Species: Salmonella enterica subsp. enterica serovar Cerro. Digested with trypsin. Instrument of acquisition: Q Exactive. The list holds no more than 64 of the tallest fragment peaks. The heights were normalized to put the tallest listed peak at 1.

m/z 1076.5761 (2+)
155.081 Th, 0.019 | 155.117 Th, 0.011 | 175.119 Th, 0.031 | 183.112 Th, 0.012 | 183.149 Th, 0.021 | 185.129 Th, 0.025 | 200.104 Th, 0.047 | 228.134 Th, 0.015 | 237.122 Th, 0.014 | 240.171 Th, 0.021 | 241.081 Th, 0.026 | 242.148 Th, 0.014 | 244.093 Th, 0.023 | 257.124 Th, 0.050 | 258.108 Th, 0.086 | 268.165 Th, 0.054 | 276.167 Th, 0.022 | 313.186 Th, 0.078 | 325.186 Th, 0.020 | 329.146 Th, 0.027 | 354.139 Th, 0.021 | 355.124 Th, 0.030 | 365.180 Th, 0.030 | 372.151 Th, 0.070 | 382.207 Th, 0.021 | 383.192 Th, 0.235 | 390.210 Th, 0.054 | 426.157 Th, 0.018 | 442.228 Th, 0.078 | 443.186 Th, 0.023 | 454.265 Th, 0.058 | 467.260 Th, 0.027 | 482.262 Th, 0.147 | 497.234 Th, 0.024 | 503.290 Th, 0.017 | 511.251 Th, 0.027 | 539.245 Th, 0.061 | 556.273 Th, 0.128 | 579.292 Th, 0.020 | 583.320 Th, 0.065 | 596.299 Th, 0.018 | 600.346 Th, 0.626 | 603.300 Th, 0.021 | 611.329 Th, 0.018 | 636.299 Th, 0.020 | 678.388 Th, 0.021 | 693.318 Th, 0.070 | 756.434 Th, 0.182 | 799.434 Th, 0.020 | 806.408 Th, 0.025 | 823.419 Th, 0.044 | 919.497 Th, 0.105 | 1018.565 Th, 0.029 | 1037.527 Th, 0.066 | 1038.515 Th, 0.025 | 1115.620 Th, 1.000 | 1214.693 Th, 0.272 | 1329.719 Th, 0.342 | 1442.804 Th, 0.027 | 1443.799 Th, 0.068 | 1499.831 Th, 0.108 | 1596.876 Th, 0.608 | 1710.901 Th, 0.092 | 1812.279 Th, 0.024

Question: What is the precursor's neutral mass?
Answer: Subtract 1.00728 from the m/z and multiply the result by 2: 2151.138 Da.

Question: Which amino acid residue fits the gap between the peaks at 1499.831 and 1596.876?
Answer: Observed 97.045, residue mass 97.053, matched to proline (P).

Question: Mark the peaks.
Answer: 175.119 [y1+] | 276.167 [y2+] | 390.210 [y3+] | 503.290 [y4+] | 600.346 [y5+] | 756.434 [y7+] | 919.497 [y8+] | 1018.565 [y9+] | 1115.620 [y10+] | 1214.693 [y11+] | 1329.719 [y12+] | 1442.804 [y13+] | 1499.831 [y14+] | 1596.876 [y15+] | 1710.901 [y16+] | 185.129 [b2+] | 313.186 [b3+] | 442.228 [b4+] | 556.273 [b5+] | 823.419 [b8+] | 1037.527 [b10+] | 583.320 [y5-NH3+] | 539.245 [b5-NH3+] | 636.299 [b6-NH3+] | 693.318 [b7-NH3+] | 806.408 [b8-NH3+] | 155.081 [int(PG)] | 200.104 [int(AQ)] | 228.134 [int(IN)] | 244.093 [int(EN)] | 258.108 [int(QE)] | 268.165 [int(PGI)] | 325.186 [int(PIN)] | 329.146 [int(AQE)] | 354.139 [int(QEN-H2O)] | 372.151 [int(QEN)] | 382.207 [int(NPGI)] | 383.192 [int(PGID)] | 443.186 [int(AQEN)] | 482.262 [int(PGIDV)]

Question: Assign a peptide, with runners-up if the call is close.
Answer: LAQENPGIDVPVYGVPINTR (very strong)